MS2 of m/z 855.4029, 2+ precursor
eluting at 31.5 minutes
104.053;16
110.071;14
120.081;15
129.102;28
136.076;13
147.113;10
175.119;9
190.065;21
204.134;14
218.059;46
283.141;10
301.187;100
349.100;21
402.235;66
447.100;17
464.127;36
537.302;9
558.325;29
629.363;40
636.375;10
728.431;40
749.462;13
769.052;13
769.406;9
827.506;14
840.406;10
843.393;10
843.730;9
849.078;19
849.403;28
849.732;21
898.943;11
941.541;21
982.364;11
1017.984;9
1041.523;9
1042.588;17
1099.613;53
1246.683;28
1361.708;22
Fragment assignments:
mz,ion
147.113,y1+ +K
204.134,y2+ +G
301.187,y3+ +P
402.235,y4+ +T
558.325,y6+ +GV
629.363,y7+ +A
728.431,y8+ +V
827.506,y9+ +V
941.541,y10+ +N
1042.588,y11+ +T
1099.613,y12+ +G
1246.683,y13+ +F
1361.708,y14+ +D
218.059,b2+ +NC
349.100,b3+ +M
464.127,b4+ +D
129.102,y1-H2O+
447.100,b4-NH3+
190.065,a2+
104.053,Imm-M
120.081,Imm-F
Proposed peptides:
  NCMDFGTNVVAGVTPGK, 99%
Molecular formula: C72H116N20O24S2
Theoretical neutral mass: 1708.7913 Da
Intensity explained: 73%
Backbone bonds with an ion: 14 of 16
Protein: Succinate--CoA ligase [ADP-forming] subunit alpha (sucD, B2UMH4)
Taxon: Akkermansia muciniphila
Observed mass: 1708.791 Da

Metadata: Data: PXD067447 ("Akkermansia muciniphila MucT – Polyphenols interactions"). Sample from Akkermansia muciniphila ATCC BAA-835. Experimental condition: strain: MucT (ATCC BAA-835); material: cells; medium: basal medium; treatment: vehicle control; time: 21 h. The sample was digested using trypsin. MS/MS on Orbitrap Exploris 480, fragmentation by HCD.